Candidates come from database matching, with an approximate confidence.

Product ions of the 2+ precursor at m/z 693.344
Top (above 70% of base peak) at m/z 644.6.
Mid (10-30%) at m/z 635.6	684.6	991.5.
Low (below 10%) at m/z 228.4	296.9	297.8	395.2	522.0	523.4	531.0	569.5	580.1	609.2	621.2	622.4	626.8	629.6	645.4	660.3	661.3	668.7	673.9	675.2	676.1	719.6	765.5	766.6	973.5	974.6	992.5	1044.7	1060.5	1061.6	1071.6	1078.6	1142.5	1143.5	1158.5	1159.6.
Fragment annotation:
569.5 y5
765.5 y7
991.5 y9
1158.5 y10
580.1 y10 2+
395.2 b3
621.2 b5
1142.5 b10
973.5 y9-H2O
1060.5 y10-H3PO4
531.0 y10-H3PO4 2+
523.4 b5-H3PO4
719.6 b7-H3PO4
1044.7 b10-H3PO4
644.6 parent-H3PO4 2+
684.6 parent-H2O 2+
766.6 y7 isotope
974.6 y9-H2O isotope
992.5 y9 isotope
1061.6 y10-H3PO4 isotope
1143.5 b10 isotope
1159.6 y10 isotope
ID: VKS[+79.9663]PEPVTSHPK
Certainty: 99%
Modified residues: phosphorylation on S3
Chemical formula: C58H97N16O21P
Theoretical neutral mass: 1384.6752 Da
Intensity explained: 79%
Cleavages seen: 5 of 11
Protein: Titin (Ttn, A2ASS6)
Stretches of unproven order: V1-K2, P4-E5, P6-V7, T8-H10, P11-K12

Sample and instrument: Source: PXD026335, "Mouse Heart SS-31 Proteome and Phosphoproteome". This sample is of Mus musculus origin. Conditions of this sample: material: heart; extract: phosphopeptide enrichment (Fe-IMAC); method: LTQ Orbitrap Velos, CID ion trap MS/MS. Peptides were generated by digestion with trypsin. These are CID spectra. Fragment tolerance: 0.5 m/z.